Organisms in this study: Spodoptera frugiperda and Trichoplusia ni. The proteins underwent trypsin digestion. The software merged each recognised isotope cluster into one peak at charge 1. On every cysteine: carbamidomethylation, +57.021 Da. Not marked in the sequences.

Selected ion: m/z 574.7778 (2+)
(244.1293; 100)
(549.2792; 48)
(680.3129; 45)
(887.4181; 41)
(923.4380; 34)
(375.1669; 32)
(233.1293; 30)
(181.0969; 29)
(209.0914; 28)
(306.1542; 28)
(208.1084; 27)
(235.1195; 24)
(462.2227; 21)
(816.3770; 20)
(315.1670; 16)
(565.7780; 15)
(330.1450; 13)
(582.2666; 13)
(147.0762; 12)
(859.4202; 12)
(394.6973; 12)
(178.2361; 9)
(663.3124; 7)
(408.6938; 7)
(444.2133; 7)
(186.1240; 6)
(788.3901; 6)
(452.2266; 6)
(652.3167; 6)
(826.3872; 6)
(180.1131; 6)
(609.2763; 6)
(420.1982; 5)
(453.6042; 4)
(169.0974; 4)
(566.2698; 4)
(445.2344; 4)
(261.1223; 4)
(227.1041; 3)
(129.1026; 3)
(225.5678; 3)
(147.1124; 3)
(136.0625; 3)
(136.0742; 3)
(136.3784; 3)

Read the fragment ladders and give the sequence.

The neutral mass is 1147.541 Da for the 2+ precursor at m/z 574.7778.

y ladder from the C-terminus, baseline water + proton = 19.018:
y1 147.0762: +128.0584 = Q
y2 244.1293: +97.0531 = P
y3 315.1670: +71.0377 = A
y4 452.2266: +137.0596 = H
y5 549.2792: +97.0526 = P
y7 826.3872: +277.1080 = perhaps N + Y (order unknown)
y8 923.4380: +97.0508 = P
Taking the last y ion from MH+ leaves 225.11 = perhaps P + Q (order unknown)

That gives <gap 225.11>P<gap 277.1080>PHAPQ; these steps do not settle the rest.

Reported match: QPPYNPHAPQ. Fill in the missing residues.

QP weighs 225.111, for the gap of 225.11.
YN weighs 277.106, for the gap of 277.1080.
The whole peptide comes to 1147.541 Da, against 1147.541 measured.

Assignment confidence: 0.99
Fragment matches:
136.0742 immonium Y
147.0762 y1
169.0974 AP internal
208.1084 b2-H2O
209.0914 b2-NH3
227.1041 y2-NH3
233.1293 PY-CO internal
235.1195 PH internal
244.1293 y2
261.1223 PY internal
306.1542 PHA internal
315.1670 y3
375.1669 PYN internal
408.6938 b7-H2O 2+
420.1982 NPHA internal
444.2133 b8-H2O 2+
452.2266 y4
462.2227 y8 2+
549.2792 y5
565.7780 parent-H2O 2+
566.2698 parent-NH3 2+
582.2666 b5-H2O
609.2763 PYNPH internal
680.3129 PYNPHA internal
816.3770 b7-H2O
826.3872 y7
887.4181 b8-H2O
923.4380 y8